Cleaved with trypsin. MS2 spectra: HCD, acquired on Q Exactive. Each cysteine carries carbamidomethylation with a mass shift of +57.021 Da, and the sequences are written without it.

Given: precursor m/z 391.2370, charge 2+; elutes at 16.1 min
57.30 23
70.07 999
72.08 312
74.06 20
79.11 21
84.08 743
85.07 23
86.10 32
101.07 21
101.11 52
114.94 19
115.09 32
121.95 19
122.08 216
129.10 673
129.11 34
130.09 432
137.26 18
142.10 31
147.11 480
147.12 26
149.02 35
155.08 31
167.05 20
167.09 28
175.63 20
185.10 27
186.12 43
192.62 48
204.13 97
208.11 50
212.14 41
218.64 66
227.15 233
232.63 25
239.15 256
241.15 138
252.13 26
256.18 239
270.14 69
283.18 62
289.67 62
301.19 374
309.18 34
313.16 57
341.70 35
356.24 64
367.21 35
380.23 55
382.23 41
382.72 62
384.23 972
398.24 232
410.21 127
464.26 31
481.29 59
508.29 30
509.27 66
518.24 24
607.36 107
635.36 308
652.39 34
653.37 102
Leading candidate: VRQPPGK - 0.99
PTMs: none
Chemical formula: C34H60N12O9
Protein: Immunoglobulin heavy variable 4-4 (IGHV4-4, A0A075B6R2)
Protein positions: 57-63
Organism: Homo sapiens
Cleavage: one end was not made by the enzyme
Order not shown by the fragments: none
Assigned peaks: 70.07 [P immonium], 72.08 [V immonium], 84.08 [K-NH3 immonium], 101.07 [Q immonium], 101.11 [K immonium], 129.10 [y1-H2O], 129.11 [R immonium], 130.09 [y1-NH3], 147.11 [y1], 155.08 [PG internal], 186.12 [y2-H2O], 204.13 [y2], 232.63 [b4-NH3++], 239.15 [b2-NH3], 241.15 [b4++], 252.13 [PPG internal], 256.18 [b2], 283.18 [y3-H2O], 289.67 [b5++], 301.19 [y3], 309.18 [b6-H2O++], 341.70 [y6++], 356.24 [a3], 367.21 [b3-NH3], 380.23 [y4-H2O], 382.23 [precursor-H2O++], 382.72 [precursor-NH3++], 384.23 [b3], 398.24 [y4], 464.26 [b4-NH3], 481.29 [b4], 509.27 [y5-NH3], 635.36 [b6]